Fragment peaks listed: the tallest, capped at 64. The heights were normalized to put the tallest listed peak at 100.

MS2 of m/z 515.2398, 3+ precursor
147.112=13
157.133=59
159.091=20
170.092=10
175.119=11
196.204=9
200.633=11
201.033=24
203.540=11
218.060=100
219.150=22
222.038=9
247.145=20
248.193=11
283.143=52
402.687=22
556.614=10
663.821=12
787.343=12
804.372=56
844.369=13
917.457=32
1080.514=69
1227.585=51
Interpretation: GC[Carbamidomethyl]VFYLN[Deamidated]REC[Carbamidomethyl]PK (confidence 90%)
Mods: carbamidomethylation on C2, deamidation on N7 and carbamidomethylation on C10
Formula: C67H102N18O20S2
Monoisotopic mass: 1542.6959 Da
Explained intensity: 62%
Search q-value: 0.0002
Neutral mass: 1542.698 Da
Order not shown by the fragments: G1-C2, N7-P11
Assigned peaks: 147.112 = y1; 218.060 = b2; 219.150 = int(VF-CO); 247.145 = int(VF); 402.687 = y6++; 663.821 = y10++; 787.343 = y6-NH3; 804.372 = y6; 917.457 = y7; 1080.514 = y8; 1227.585 = y9

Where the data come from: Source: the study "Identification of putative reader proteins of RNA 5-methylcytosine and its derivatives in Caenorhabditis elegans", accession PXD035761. In terms of species, the sample is from Caenorhabditis elegans. The sample: material: whole worm lysate, RNA bait pulldown; time: gravid adult; medium: NGM plates with E. coli HB101. Protease: trypsin. Instrument for these spectra: Q Exactive. Charge deconvolution was applied to those fragments whose charge was readable.